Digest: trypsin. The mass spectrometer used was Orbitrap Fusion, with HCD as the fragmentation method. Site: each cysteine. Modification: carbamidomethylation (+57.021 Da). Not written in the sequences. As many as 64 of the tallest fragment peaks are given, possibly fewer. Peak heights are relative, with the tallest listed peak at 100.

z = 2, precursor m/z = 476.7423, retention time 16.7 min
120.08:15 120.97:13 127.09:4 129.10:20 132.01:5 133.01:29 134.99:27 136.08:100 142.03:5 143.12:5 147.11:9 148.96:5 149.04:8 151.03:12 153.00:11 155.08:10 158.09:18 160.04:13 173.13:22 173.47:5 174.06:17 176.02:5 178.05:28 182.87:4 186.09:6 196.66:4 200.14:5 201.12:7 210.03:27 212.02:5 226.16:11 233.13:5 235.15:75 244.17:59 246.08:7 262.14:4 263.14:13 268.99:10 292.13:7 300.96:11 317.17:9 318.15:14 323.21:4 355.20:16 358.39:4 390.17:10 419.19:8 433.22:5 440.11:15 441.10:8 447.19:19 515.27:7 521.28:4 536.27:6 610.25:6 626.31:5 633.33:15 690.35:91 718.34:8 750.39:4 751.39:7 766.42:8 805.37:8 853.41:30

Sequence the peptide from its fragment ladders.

The precursor is at m/z 476.7423, its charge is 2+, and its neutral mass is 951.470 Da.

y fragments, read from the C-terminus, starting with one water and one proton (19.018):
y1 147.11: +128.09 = K
y2 244.17: +97.06 = P
y4 536.27: +292.10 = possibly E + Y (order not shown)
y5 633.33: +97.06 = P
y6 690.35: +57.02 = G
y7 853.41: +163.06 = Y
MH+ - last y ion: 99.07 = V

Reading, N- to C-terminus: VYGP<292.10>PK (unresolved stretches are given as masses).

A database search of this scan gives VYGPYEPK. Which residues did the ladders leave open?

YE weighs 292.106, for the gap of 292.10.
Whole peptide: calculated 951.470 Da, measured 951.470.

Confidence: firm
Peak assignments: y1 147.11, y2 244.17, y4 536.27, y5 633.33, y5++ 317.17, y6 690.35, y7 853.41, b2 263.14, y1-H2O 129.10, y2-H2O 226.16, y3-H2O 355.20, a2 235.15, int GP-CO 127.09, int GP 155.08, int YGP 318.15, int PYE 390.17, int GPYE 447.19, imm. Y 136.08